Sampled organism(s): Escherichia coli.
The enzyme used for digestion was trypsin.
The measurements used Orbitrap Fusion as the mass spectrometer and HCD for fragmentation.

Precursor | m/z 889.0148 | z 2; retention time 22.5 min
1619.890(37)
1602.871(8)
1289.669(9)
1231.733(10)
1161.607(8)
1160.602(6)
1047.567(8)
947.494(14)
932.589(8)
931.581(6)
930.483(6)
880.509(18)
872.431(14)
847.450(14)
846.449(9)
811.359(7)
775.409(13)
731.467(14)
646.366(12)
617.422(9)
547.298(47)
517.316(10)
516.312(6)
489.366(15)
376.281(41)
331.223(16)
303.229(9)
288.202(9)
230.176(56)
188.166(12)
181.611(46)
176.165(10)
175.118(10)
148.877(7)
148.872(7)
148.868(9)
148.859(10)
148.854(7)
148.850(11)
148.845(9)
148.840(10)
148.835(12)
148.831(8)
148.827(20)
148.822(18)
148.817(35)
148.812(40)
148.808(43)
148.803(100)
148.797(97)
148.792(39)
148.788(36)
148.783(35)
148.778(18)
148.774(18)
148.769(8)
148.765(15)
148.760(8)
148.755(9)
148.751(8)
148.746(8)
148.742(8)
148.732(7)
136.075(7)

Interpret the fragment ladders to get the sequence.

The precursor ion at m/z 889.0148 carries charge 2+, so its neutral mass is 1776.015 Da.

The y series goes from the C-terminus, and its starting value is water plus a proton (19.018):
y1 376.281: +357.263 = K(+229.16)
y2 489.366: +113.085 = L/I
y3 617.422: +128.056 = Q
y4 731.467: +114.045 = N
y6 931.581: +200.114 = tentatively L/I + S, or T + V, order unknown
Spacing between the final y ion and MH+: 845.44 = a gap, left open

Here is the b series, read from the N-terminus and starting from a proton (1.007):
b1 331.223: +330.216 = T with the terminal +229.16
b3 547.298: +216.075 = tentatively D + T, or E + S, order unknown
b4 646.366: +99.068 = V
b5 775.409: +129.043 = E
b6 846.449: +71.040 = A
b7 947.494: +101.045 = T
b9 1160.602: +213.108 = tentatively G + R, or N + V, order unknown
Between the last b ion and the whole peptide (MH+ - H2O): 598.41 = a gap, left open

Joining the ladders at b 947.494 and y 731.467: 99.07 = V

Combined: [TMT6plex]-T[216.075]VEATVNQLK[TMT6plex]. These steps give only the mass of each gap. Each L may be isoleucine.

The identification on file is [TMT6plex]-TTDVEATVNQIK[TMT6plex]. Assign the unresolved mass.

216.075 Da is TD, whose residues add up to 216.075.
The whole peptide comes to 1776.003 Da, against 1776.015 measured.

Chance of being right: 99%
Labelled peaks:
376.281 → y(1)
489.366 → y(2)
617.422 → y(3)
731.467 → y(4)
931.581 → y(6)
331.223 → b(1)
547.298 → b(3)
646.366 → b(4)
775.409 → b(5)
846.449 → b(6)
947.494 → b(7)
1160.602 → b(9)
303.229 → a(1)
880.509 → prec-NH3++
1161.607 → b(9) isotope